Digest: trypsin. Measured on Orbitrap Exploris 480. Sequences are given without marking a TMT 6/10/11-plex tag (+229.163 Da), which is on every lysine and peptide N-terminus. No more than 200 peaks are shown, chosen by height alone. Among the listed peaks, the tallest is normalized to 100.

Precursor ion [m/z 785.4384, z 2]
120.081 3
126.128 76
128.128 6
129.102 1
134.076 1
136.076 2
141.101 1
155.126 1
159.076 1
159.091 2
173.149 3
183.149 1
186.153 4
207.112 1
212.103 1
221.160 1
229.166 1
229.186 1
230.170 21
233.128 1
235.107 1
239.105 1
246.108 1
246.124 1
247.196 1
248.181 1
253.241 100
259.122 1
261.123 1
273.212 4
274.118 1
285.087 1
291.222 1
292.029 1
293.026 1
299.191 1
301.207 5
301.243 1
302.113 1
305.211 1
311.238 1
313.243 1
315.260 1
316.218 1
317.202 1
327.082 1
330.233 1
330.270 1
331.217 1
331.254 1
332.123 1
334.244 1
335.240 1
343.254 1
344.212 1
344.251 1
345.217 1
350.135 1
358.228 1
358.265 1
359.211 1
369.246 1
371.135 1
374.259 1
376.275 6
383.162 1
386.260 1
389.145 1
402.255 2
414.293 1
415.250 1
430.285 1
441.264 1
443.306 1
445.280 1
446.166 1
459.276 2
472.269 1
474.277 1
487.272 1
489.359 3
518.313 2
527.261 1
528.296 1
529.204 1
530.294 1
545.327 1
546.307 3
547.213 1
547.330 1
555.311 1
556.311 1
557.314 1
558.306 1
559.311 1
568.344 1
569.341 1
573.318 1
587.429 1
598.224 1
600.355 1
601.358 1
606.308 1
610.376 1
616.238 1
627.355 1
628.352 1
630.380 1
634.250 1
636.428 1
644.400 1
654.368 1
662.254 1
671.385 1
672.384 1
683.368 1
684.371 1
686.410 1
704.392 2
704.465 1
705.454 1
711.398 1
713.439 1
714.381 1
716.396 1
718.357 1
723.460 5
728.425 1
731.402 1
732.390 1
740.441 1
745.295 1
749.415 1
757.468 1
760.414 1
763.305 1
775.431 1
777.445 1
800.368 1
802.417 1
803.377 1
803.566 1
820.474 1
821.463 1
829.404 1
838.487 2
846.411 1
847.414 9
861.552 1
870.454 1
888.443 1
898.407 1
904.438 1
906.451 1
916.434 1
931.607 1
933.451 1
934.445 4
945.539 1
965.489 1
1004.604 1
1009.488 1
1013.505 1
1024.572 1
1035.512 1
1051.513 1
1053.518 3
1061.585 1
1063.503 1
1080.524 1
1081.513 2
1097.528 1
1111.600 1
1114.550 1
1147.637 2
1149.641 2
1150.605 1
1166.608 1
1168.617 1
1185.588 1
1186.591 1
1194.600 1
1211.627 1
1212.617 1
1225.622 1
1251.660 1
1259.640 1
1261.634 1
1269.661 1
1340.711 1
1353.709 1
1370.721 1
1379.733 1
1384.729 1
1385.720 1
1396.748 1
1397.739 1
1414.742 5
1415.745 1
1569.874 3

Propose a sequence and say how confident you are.
  ATGSWDSFLK (99%)

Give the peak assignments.
reporter (126.13), whole tag (230.17), b6 (847.41), reporter (128.13), y1 (376.28), y4 (723.46), b1 (301.21), a1 (273.21), b7 (934.45), parent (1569.87), y2 (489.36), a8 (1053.52), b4 (546.31), Imm-F (120.08), b8 (1081.51), a4 (518.31), b3 (459.28), b2 (402.26), a5 (704.39), Imm-W (159.09), y5 (838.49), y3 (636.43), b7-H2O (916.43), a2 (374.26), b5 (732.39), b9 (1194.60), a7 (906.45), y9 (1269.66), b8-H2O (1063.50), y8 (1168.62), y6 (1024.57), b4-H2O (528.30), b6-H2O (829.40), int. SWD (389.15), a9 (1166.61), y7 (1111.60), b5-H2O (714.38), int. DSF-H2O (332.12), int. GSWD (446.17), y4-H2O (705.45), y1-H2O (358.27), y5-H2O (820.47), int. SWD-H2O (371.14), y8-H2O (1150.61), y9-H2O (1251.66), b3-H2O (441.26), int. DSF (350.14), int. TGS (246.11), y5-NH3 (821.46)

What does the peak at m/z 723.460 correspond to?
That's y4 at m/z 723.460, in other words the last 4 residues (SFLK), charge 1+.